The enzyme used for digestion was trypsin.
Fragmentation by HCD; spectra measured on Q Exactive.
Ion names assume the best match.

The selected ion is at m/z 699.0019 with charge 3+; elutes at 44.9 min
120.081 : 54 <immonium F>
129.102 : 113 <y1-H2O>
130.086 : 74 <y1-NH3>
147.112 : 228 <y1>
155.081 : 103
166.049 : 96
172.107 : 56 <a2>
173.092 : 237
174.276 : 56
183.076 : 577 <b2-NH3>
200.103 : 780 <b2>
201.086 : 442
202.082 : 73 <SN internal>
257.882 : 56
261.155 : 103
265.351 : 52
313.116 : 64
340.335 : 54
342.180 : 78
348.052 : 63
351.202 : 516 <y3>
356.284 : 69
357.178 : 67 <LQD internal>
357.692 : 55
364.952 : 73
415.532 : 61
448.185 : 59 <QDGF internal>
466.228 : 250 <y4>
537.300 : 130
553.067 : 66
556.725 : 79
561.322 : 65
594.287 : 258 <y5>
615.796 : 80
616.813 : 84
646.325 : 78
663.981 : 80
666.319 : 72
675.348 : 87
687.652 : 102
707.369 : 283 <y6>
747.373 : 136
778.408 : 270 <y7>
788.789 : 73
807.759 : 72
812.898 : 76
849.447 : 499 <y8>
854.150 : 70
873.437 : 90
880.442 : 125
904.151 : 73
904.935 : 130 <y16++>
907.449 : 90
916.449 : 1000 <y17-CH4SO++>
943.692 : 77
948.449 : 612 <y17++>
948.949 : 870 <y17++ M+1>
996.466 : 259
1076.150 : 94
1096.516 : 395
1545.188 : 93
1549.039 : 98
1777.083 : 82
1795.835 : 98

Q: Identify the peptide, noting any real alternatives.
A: AQSNAQM(ox)RDEVAALQDGFK - 0.99

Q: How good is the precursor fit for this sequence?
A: Calculated m/z 699.0006 implies an error of +1.8 ppm.

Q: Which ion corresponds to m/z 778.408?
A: m/z 778.408 is identified as y7, representing the last 7 residues (ALQDGFK), charge 1+.